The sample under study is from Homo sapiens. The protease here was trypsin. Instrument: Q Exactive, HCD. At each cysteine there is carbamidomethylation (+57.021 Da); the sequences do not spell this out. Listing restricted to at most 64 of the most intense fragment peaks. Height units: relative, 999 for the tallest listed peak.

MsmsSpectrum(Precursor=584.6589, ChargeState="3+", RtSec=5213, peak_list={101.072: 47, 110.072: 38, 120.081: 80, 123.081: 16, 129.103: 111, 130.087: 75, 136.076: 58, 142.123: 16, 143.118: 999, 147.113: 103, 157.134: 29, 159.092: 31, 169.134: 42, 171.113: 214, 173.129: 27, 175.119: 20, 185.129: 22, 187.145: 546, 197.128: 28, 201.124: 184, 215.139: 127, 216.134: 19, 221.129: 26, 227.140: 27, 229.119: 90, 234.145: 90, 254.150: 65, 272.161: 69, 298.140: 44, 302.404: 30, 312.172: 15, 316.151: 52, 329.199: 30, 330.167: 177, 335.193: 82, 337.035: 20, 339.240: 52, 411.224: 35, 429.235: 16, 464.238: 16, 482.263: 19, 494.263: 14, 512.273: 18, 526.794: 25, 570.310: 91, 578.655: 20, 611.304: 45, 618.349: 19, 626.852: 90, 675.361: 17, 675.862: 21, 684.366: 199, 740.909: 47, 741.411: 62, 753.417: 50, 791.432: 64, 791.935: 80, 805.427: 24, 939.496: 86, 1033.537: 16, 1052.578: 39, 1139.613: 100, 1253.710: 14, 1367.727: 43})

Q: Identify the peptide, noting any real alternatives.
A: {"GITIDISLWKFETTK": "99%"}

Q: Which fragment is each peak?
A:
120.081,imm. F
129.103,y1-18
130.087,y1-17
143.118,a2
147.113,y1
159.092,imm. W
171.113,b2
173.129,int. IS-28
187.145,int. IT-28
197.128,int. IT-18
201.124,int. IS
215.139,int. IT
229.119,int. ID
254.150,b3-18
272.161,b3
298.140,int. DIS-18
316.151,int. DIS
330.167,int. TID
429.235,int. IDIS
482.263,b5-18
526.794,y8^2
570.310,y9^2
578.655,precursor-18^3
626.852,y10^2
675.361,y11-18^2
675.862,y11-18^2 13C
684.366,y11^2
740.909,y12^2
741.411,y12^2 13C
753.417,y6
791.432,y13^2
791.935,y13^2 13C
939.496,y7
1052.578,y8
1139.613,y9
1367.727,y11

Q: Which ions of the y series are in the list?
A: y1, y6, y7, y8, y9, y10, y11, y12 and y13.

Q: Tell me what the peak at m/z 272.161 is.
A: m/z 272.161 = b3; the first 3 residues (GIT), charge 1+.

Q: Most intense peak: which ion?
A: m/z 143.118 is a2: the first 2 residues (GI), charge 1+, minus CO.